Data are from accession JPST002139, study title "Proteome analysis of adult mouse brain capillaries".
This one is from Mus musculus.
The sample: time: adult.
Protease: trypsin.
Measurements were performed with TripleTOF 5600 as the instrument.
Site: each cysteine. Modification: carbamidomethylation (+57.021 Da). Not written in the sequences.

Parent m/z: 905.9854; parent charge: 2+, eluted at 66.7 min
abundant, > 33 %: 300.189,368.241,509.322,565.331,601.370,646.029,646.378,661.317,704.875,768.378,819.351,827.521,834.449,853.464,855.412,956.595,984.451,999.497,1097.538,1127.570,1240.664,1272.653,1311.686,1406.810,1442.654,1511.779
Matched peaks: y6 = 768.378, y7 +S = 855.412, y8 +E = 984.451, y9 +L = 1097.538, y11 +TI = 1311.686, y13 +VT = 1511.779, b3 +TVV = 300.189, b8 = 827.521
Rank 1: TVVVTTILESPYVMMK [high, 90%]
PTMs: none
Elemental formula: C82H139N17O24S2
Calculated mass: 1809.9620 Da
Error: -3.2 ppm
Matched intensity: 44%
Bond coverage: 6 of 15
Taxon: Mus musculus
Order not shown by the fragments: T1-V3, V4-T5, T6-I7, P11-K16